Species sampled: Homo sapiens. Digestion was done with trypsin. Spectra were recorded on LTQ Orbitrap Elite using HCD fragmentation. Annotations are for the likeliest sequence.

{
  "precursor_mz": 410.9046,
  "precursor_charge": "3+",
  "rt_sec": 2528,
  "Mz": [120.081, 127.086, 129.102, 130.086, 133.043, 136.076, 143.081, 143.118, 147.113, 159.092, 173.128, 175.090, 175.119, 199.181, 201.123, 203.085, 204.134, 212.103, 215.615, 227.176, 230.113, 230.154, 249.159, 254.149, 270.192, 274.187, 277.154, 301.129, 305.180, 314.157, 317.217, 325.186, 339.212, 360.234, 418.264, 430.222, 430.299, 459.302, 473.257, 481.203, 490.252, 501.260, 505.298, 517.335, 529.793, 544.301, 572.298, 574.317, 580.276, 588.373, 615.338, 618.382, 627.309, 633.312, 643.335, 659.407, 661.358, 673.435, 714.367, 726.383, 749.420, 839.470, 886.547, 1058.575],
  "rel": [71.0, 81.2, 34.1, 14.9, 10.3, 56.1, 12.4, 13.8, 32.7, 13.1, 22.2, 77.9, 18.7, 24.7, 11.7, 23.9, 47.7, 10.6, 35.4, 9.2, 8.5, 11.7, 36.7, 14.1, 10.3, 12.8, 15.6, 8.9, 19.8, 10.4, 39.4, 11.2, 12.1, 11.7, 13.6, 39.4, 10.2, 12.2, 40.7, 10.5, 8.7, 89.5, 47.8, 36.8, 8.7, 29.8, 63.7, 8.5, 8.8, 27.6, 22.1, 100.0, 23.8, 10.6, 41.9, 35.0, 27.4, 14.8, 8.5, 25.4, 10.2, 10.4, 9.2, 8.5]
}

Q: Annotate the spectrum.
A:
- y1, 147.11
- y2, 204.13
- y3, 317.22
- y4, 430.30
- y5, 517.34
- y6, 588.37
- y7, 659.41
- b2, 270.19
- b3, 430.22
- b3^2+, 215.62
- b4, 501.26
- b5, 572.30
- b6, 643.34
- b7, 714.37
- y1-H2O, 129.10
- y1-NH3, 130.09
- b2-NH3^2+, 127.09
- a5, 544.30
- a6, 615.34
- int(AAS-H2O), 212.10
- int(AAS), 230.11
- C(cam) immonium, 133.04

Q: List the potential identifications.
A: RLC(cam)AAAASILGK (confident, 99%)

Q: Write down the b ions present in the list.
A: b2, b3, b4, b5, b6 and b7.

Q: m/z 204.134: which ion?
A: The signal at m/z 204.134 corresponds to y2, namely the last 2 residues (GK), charge 1+.